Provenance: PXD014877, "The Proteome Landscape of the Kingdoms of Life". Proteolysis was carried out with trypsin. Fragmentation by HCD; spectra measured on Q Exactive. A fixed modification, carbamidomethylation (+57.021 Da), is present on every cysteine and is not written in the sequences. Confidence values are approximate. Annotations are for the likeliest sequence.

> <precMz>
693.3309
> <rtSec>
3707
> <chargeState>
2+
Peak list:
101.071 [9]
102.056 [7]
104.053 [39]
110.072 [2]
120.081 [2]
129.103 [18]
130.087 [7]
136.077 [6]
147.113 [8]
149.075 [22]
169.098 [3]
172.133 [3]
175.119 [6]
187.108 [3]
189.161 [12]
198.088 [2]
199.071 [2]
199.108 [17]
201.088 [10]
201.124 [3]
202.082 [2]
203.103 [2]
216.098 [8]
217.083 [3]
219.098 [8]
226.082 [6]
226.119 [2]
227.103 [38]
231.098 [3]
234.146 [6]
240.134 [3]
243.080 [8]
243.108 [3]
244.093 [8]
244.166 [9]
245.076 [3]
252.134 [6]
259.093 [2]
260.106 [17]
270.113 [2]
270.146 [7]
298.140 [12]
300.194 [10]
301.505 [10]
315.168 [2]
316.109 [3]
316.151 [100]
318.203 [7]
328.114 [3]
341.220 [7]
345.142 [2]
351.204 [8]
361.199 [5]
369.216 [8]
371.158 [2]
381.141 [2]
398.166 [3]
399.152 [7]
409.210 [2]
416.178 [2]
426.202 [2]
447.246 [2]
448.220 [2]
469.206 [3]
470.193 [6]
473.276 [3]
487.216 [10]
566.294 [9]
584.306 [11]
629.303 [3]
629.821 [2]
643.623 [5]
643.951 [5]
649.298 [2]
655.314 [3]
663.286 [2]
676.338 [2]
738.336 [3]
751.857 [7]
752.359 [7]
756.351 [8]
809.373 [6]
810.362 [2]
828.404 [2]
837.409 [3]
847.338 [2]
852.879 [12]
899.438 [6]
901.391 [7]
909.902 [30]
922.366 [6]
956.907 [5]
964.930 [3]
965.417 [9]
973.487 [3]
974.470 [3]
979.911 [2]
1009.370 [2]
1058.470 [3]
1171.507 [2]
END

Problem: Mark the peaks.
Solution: 219.098: y2, 316.151: y3, 899.438: y9, 244.093: b2, 345.142: b3, 416.178: b4, 487.216: b5, 655.314: b7, 756.351: b8, 201.088: y2-H2O, 298.140: y3-H2O, 426.202: y4-H2O, 226.082: b2-H2O, 328.114: b3-NH3, 398.166: b4-H2O, 399.152: b4-NH3, 469.206: b5-H2O, 470.193: b5-NH3, 738.336: b8-H2O, 837.409: b9-H2O, 101.071: a1, 216.098: a2, 240.134: internal AAP, 252.134: internal PAT-H2O, 270.146: internal PAT, 315.168: internal VSQ, 369.216: internal PATV, 584.306: internal PATVSQ, 102.056: E immonium

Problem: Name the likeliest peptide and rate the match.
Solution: QDTAAPATVSQPEA (confidence 0.99)

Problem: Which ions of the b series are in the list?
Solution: b2, b3, b4, b5, b7 and b8.

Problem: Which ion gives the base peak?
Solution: m/z 316.151: y3, the last 3 residues (PEA), charge 1+.